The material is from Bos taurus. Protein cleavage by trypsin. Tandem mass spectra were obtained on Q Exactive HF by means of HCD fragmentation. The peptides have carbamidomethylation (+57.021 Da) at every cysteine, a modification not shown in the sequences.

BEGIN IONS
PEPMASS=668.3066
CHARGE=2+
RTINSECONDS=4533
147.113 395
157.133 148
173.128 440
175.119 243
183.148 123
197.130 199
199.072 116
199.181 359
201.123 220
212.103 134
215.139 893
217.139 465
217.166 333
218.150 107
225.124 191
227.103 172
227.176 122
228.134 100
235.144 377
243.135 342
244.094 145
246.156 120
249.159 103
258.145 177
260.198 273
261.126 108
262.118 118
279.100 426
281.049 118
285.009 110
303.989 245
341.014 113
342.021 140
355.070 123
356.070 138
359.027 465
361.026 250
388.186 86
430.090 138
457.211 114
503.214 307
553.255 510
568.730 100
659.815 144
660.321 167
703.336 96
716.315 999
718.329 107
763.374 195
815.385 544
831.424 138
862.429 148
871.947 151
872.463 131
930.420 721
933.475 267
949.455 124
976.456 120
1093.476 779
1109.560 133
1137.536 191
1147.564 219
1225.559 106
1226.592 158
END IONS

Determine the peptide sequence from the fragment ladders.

The precursor's neutral mass is 1334.599 Da, given m/z 668.3066 and charge 2+.

y-ion series, C-terminus onward, starting at 19.018 (water plus a proton):
y1 175.119: +156.101 = R
y2 246.156: +71.037 = A
y4 553.255: +307.099 = a gap that could be C(+57.02) + F
y5 716.315: +163.060 = Y
y6 815.385: +99.070 = V
y7 930.420: +115.035 = D
y8 1093.476: +163.056 = Y
From the final y ion to the whole peptide (MH+): 242.13 = a gap that could be E + L/I, or K + N

That gives [242.13 Da]YDVY[307.099 Da]AR; these steps do not settle the rest.

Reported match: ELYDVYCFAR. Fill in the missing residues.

EL accounts for the 242.13 gap (calc. 242.127).
C[Carbamidomethyl]F accounts for the 307.099 gap (calc. 307.099).
Peptide mass: 1334.597 Da (calculated).

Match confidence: 0.99
Explained peaks:
175.119 y1
246.156 y2
553.255 y4
716.315 y5
815.385 y6
930.420 y7
1093.476 y8
243.135 b2
225.124 b2-H2O
388.186 b3-H2O
503.214 b4-H2O
215.139 a2